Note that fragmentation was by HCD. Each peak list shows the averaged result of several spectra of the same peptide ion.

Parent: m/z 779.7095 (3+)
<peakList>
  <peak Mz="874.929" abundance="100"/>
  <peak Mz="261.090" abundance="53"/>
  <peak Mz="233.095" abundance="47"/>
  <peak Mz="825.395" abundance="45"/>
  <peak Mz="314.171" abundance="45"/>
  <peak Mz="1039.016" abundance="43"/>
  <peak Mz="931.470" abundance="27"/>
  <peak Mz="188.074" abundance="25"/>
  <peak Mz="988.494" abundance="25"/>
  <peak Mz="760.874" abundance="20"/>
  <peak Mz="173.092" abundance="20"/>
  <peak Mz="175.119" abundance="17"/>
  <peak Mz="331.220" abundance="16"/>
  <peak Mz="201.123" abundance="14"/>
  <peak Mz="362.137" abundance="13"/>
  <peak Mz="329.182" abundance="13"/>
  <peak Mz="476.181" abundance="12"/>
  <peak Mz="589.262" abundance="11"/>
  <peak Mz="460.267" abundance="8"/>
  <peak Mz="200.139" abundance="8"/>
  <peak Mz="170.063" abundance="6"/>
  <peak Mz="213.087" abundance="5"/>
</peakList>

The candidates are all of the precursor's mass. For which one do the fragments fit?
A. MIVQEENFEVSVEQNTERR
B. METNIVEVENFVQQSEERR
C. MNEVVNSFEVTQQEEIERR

The peptide is METNIVEVENFVQQSEERR (B). Matches (b and y ions) = 3 for A, 13 for B and 3 for C.

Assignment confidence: 99%
Interpreted peaks: 175.12 [y1]; 233.10 [a2]; 261.09 [b2]; 329.18 [internal TNI]; 331.22 [y2]; 362.14 [b3]; 460.27 [y3]; 476.18 [b4]; 589.26 [b5]; 760.87 [y12 2+]; 825.40 [y13 2+]; 874.93 [y14 2+]; 931.47 [y15 2+]; 988.49 [y16 2+]; 1039.02 [y17 2+]